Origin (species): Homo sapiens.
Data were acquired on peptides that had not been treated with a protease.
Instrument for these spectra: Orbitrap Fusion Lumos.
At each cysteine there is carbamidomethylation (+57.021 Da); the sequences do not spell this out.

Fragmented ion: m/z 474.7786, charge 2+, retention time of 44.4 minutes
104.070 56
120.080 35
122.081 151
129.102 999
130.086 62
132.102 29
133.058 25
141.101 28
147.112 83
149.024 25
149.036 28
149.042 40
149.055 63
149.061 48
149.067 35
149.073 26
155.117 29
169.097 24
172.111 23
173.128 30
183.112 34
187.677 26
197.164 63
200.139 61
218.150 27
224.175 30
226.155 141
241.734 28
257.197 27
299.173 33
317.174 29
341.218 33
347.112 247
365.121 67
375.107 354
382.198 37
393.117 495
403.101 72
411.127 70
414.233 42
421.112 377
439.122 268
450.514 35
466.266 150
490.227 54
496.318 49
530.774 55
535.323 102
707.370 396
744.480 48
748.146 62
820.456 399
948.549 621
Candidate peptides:
1. KIGDFGLAK	99%
Formula: C44H73N11O12
Error: -1.4 ppm
Bonds covered: 5 of 8
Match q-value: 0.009
Protein match: Non-receptor tyrosine-protein kinase TYK2 (TYK2, P29597)
Position in protein: 1038-1046
Precursor neutral mass: 947.543 Da
Residues the ladder does not order: G3-D4, F5-L7
Peak labels: 120.080 imm(F) | 129.102 y1-18 | 130.086 y1-17 | 147.112 y1 | 200.139 y2-18 | 218.150 y2 | 224.175 b2-18 | 414.233 b4 | 466.266 precursor-17^2 | 535.323 y5 | 707.370 y7 | 820.456 y8 | 948.549 precursor